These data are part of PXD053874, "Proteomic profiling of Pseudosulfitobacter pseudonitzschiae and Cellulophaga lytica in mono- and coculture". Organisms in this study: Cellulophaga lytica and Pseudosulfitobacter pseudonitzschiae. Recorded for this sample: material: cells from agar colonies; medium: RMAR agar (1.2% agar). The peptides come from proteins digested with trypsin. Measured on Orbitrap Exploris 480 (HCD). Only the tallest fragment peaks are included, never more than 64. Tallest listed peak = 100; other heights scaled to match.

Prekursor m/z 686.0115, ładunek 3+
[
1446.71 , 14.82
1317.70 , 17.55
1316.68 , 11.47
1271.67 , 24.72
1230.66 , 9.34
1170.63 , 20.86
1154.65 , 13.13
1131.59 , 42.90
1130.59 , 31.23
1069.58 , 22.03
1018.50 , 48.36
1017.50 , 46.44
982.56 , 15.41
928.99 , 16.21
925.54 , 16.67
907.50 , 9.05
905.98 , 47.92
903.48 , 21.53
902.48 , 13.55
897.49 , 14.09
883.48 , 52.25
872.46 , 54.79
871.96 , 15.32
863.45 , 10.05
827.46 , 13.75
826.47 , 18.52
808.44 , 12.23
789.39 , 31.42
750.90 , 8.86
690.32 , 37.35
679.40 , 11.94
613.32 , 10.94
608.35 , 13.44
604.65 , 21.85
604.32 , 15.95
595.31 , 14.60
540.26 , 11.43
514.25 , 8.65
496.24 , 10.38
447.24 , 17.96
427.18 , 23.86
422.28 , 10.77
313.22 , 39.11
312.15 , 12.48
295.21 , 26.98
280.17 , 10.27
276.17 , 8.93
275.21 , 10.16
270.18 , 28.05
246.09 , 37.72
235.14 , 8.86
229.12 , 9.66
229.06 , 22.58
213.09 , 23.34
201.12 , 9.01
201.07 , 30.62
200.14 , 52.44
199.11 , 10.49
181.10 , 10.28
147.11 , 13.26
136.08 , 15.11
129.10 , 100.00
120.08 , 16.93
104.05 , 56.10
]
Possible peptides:
1. MNPDVDLTTSVGFAWFKK (prob. 99%)
Modified residues: none; Calculated monoisotopic mass: 2055.0135 Da; Error: -0.4 ppm; Intensity explained: 40%; Bond coverage: 12 of 17; Taxon: Cellulophaga lytica; Specificity: one end was not made by the enzyme
Fragment assignments: 104.05 immonium M | 120.08 immonium F | 129.10 y1-H2O | 147.11 y1 | 229.06 b2-NH3 | 246.09 b2 | 275.21 y2 | 312.15 internal PDV | 422.28 y3 | 427.18 internal PDVD | 540.26 internal PDVDL | 604.32 y16+++ | 604.65 y16+++ isotope | 608.35 y4 | 679.40 y5 | 826.47 y6 | 883.48 y7 | 905.98 y16++ | 982.56 y8 | 1069.58 y9 | 1170.63 y10 | 1271.67 y11